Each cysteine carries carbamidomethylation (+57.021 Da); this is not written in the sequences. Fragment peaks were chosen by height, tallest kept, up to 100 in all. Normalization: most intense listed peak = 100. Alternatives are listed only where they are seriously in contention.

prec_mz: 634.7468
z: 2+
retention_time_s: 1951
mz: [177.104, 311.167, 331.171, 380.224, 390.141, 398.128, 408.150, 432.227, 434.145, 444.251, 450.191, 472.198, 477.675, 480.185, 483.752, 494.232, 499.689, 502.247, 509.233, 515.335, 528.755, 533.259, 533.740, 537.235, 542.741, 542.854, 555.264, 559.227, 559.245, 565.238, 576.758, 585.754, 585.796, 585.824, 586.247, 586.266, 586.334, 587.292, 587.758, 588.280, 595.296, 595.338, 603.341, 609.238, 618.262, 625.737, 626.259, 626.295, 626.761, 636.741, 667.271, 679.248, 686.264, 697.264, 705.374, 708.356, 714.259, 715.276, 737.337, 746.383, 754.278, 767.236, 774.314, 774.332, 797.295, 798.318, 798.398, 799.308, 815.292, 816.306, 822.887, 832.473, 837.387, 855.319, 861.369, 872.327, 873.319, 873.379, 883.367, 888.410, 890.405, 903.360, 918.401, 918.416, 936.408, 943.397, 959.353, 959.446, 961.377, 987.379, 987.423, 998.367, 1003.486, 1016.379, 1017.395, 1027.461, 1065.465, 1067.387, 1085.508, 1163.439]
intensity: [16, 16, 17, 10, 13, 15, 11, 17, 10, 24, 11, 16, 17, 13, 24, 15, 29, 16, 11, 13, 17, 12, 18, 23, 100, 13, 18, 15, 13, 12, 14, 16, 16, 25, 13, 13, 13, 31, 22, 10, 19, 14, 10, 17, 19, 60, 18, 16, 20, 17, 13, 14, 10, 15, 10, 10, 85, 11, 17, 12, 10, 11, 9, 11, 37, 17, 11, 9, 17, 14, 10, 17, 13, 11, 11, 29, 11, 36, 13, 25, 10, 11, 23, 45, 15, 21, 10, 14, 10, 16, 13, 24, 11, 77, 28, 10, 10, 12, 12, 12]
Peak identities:
408.150: b7++
480.185: b9++
499.689: b10-H2O++
537.235: y6-H2O
585.754: p-H3PO4++
625.737: p-H2O++
686.264: a6
714.259: b6
797.295: b7-H2O
815.292: b7
855.319: b8-NH3
861.369: b9-H3PO4
872.327: b8
918.401: b10-H3PO4
959.353: b9
998.367: b10-H2O
1016.379: b10
1065.465: b11-H3PO4
1163.439: b11
Sequence: RGS[Phospho]FDATGSGFS (confidence 0.95)
Modified residues: phosphorylation on S3
Elemental formula: C50H74N15O22P
Monoisotopic mass: 1267.4870 Da
Matched intensity: 28%
From protein: Plectin (PLEC, Q15149)
Location: 4640-4651
Precursor neutral mass: 1267.479 Da
Order not shown by the fragments: R1-A6

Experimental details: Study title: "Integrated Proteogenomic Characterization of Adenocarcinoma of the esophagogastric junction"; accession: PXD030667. In terms of species, the sample is from Homo sapiens. The peptides result from digestion with trypsin. Spectra from autoflex.